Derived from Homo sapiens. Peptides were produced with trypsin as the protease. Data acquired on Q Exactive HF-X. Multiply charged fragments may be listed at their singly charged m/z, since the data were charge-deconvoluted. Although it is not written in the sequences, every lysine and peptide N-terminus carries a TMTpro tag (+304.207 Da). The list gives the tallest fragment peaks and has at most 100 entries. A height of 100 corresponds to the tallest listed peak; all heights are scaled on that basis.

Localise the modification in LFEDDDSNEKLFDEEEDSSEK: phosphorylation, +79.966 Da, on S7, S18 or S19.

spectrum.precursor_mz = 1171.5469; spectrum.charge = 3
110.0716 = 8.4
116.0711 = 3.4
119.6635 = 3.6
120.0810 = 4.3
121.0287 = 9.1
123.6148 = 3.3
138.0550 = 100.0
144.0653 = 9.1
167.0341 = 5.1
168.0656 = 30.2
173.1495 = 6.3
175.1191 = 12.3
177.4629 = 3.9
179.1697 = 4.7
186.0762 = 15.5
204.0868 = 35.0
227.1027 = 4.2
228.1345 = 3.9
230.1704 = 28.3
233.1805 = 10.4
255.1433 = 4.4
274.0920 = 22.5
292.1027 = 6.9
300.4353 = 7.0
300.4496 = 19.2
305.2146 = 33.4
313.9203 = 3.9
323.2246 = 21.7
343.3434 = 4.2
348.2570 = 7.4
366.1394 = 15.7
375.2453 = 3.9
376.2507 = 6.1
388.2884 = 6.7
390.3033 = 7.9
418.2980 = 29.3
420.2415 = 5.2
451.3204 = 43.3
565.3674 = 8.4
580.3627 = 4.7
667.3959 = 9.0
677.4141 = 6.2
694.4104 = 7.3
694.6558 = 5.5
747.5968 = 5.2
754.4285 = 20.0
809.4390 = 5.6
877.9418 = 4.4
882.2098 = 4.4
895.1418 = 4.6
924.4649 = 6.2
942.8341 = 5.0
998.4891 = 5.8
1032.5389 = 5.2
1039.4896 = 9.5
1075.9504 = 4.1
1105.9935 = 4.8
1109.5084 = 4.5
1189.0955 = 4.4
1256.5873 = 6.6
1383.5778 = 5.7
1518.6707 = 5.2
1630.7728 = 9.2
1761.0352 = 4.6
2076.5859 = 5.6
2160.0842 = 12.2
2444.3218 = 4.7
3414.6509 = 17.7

Ion(s) y4 at 754.4285, y6 at 998.4891 and y8 at 1256.5873: match for S7, no match for S18. The modification must be on S7, not on S19, to fit y3 at 667.3959, y4 at 754.4285 and y8 at 1256.5873. The position is S7, as in LFEDDDS(+79.97)NEKLFDEEEDSSEK.

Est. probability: 99%
Annotation:
451.3204  y1
580.3627  y2
667.3959  y3
754.4285  y4
998.4891  y6
1256.5873  y8
1518.6707  y10
1032.5389  y12²⁺
418.2980  b1
565.3674  b2
694.4104  b3
809.4390  b4
924.4649  b5
1039.4896  b6
390.3033  a1
120.0810  F immonium
305.2146  whole tag